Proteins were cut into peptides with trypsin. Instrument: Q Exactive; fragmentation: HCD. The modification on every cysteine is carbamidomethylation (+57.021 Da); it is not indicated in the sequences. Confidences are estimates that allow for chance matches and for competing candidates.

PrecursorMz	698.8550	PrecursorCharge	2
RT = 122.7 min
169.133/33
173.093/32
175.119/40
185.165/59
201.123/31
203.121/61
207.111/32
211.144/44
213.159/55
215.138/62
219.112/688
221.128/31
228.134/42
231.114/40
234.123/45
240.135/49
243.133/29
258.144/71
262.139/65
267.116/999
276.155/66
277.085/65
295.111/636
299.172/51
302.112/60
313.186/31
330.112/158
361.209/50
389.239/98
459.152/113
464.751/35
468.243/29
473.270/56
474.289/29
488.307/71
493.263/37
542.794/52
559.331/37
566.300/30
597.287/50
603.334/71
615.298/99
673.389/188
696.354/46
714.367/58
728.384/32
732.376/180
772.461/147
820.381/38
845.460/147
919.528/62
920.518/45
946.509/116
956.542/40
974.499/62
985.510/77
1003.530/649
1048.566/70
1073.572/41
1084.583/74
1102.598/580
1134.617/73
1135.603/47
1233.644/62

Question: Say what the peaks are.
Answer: 267.12 -> a2+; 1003.53 -> y9+; 295.11 -> b2+; 1102.60 -> y10+; 732.38 -> y6+; 845.46 -> y7+; 946.51 -> y8+; 389.24 -> y3+; 985.51 -> y9-H2O+; 1084.58 -> y10-H2O+; 258.14 -> y2-H2O+; 488.31 -> y4+; 603.33 -> y5+; 276.16 -> y2+; 1233.64 -> y11+; 215.14 -> internal TI; 203.12 -> internal MV-CO; 185.17 -> internal VI-CO; 714.37 -> y6-H2O+; 213.16 -> internal VI; 542.79 -> y10-H2O++; 231.11 -> internal MV; 493.26 -> y9-H2O++; 464.75 -> y8-H2O++; 243.13 -> internal IE

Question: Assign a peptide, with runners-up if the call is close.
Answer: YMVGTIEDVIEK
How sure: firm
Could also be: none

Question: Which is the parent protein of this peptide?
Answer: ATP synthase subunit beta (atpD, O67828), residues 459 to 470.

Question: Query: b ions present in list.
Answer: b2.